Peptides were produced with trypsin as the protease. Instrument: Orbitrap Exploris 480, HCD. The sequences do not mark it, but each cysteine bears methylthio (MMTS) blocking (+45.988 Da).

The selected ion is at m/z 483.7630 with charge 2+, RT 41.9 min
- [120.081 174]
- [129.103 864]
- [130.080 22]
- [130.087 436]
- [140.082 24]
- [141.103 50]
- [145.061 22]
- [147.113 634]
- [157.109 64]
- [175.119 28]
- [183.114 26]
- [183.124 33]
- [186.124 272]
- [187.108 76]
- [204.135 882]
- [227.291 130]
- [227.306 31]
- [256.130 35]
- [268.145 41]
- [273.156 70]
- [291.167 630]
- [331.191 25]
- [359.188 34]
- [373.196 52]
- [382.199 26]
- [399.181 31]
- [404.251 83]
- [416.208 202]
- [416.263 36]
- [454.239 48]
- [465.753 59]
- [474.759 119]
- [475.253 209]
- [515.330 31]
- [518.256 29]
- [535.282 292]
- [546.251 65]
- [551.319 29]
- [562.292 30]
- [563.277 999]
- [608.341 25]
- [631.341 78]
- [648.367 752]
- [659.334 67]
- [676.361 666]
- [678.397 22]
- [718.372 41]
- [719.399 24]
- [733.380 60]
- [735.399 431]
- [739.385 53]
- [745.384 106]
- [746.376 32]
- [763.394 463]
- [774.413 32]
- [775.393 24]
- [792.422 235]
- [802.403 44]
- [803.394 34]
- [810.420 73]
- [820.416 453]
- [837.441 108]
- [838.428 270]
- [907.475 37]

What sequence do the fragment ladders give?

Precursor record: m/z 483.7630 | charge 2+ | neutral mass 965.511 Da.

With water plus a proton (19.018) as the starting point, the y ladder from the C-terminus reads:
y1 147.113: +128.095 = K
y2 204.135: +57.022 = G
y3 291.167: +87.032 = S
y4 404.251: +113.084 = L/I
y5 551.319: +147.068 = F
y6 608.341: +57.022 = G
y7 739.385: +131.044 = M
y8 810.420: +71.035 = A
Step from the last y ion to MH+: 156.10 = R

b fragments, read from the N-terminus, starting with one proton (1.007):
b? 359.188: +358.181 = an open gap
b? 416.208: +57.020 = G
b? 563.277: +147.069 = F
b? 676.361: +113.084 = L/I
b? 763.394: +87.033 = S
b? 820.416: +57.022 = G
Last b ion to MH+ minus water: 128.09 = K

So the match is RAMGFLSGK, and its mass works out to 965.512 Da. Telling L from I takes more than these masses.

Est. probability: 0.99
Fragment matches: 147.11 = y1; 204.14 = y2; 291.17 = y3; 404.25 = y4; 551.32 = y5; 608.34 = y6; 739.39 = y7; 810.42 = y8; 359.19 = b3; 416.21 = b4; 563.28 = b5; 676.36 = b6; 763.39 = b7; 382.20 = b7 2+; 820.42 = b8; 129.10 = y1-H2O; 130.09 = y1-NH3; 186.12 = y2-H2O; 187.11 = y2-NH3; 273.16 = y3-H2O; 399.18 = b4-NH3; 546.25 = b5-NH3; 659.33 = b6-NH3; 745.38 = b7-H2O; 373.20 = b7-H2O 2+; 802.40 = b8-H2O; 803.39 = b8-NH3; 331.19 = a3; 535.28 = a5; 648.37 = a6; 735.40 = a7; 792.42 = a8; 474.76 = precursor-H2O 2+; 475.25 = precursor-NH3 2+; 145.06 = internal SG; 120.08 = imm(F)